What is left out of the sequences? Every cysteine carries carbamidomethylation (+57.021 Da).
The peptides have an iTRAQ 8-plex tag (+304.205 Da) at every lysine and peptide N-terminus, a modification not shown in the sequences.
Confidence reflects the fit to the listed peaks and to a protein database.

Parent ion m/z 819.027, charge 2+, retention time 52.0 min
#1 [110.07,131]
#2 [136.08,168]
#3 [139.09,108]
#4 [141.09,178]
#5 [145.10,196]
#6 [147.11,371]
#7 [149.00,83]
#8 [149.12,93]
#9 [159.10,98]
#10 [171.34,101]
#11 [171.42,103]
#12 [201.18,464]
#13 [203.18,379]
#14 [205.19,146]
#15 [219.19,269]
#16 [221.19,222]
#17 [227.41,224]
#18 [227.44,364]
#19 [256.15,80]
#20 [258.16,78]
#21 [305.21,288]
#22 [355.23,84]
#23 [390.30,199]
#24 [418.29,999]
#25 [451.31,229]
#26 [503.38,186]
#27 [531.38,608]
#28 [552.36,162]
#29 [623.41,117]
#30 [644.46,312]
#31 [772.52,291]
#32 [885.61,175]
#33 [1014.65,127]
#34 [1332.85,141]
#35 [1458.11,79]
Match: LLLQLEATK
Confidence: secure
Modified residues: only the fixed ones
Molecular formula: C61[13C]14H133N17[15N]2O20
Intensity explained: 48%
Bonds covered: 8 of 8
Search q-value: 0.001
Annotated peaks: 305.21 = cleaved tag | 355.23 = int(LLQ) | 390.30 = a1 | 418.29 = b1 | 451.31 = y1 | 503.38 = a2 | 531.38 = b2 | 552.36 = y2 | 623.41 = y3 | 644.46 = b3 | 772.52 = b4 | 885.61 = b5 | 1014.65 = b6

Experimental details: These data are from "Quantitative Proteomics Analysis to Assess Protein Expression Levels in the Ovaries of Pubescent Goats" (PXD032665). The material is from Capra hircus. Sample details: strain: Anhui white goat; material: ovary; itraq mix: prepubertal and pubertal ovaries. Proteins were cut into peptides with trypsin. Acquired on Q Exactive HF.